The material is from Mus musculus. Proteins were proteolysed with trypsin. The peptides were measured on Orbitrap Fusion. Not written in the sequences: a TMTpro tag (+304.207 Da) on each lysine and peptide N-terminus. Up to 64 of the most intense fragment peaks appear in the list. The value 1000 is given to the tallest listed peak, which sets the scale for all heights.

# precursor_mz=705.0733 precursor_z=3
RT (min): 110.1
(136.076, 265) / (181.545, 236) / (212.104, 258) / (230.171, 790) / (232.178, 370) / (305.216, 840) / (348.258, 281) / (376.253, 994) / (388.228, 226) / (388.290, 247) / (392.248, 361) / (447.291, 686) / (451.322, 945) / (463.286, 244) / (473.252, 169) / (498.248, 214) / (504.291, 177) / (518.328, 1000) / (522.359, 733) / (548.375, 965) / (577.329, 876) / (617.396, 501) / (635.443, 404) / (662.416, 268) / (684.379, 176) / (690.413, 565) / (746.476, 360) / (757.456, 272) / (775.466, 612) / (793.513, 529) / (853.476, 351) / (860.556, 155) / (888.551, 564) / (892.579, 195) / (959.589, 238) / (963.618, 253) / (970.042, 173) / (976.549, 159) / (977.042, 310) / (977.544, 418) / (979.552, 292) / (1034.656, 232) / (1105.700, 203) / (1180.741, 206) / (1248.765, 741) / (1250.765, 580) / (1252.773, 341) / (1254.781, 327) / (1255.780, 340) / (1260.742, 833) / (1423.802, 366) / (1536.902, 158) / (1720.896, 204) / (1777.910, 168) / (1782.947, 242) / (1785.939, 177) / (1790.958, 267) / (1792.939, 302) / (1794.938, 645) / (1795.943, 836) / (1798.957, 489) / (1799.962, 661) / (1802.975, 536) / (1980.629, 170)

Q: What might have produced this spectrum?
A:
1) SANIYPNFRPTPK (99%)

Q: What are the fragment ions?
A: 451.322 -> y1, 548.375 -> y2, 746.476 -> y4, 1260.742 -> y8, 1423.802 -> y9, 1536.902 -> y10, 392.248 -> b1, 463.286 -> b2, 577.329 -> b3, 690.413 -> b4, 853.476 -> b5, 684.379 -> b9++, 662.416 -> a4, 136.076 -> imm. Y, 305.216 -> whole tag

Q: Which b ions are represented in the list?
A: b1, b2, b3, b4, b5 and b9.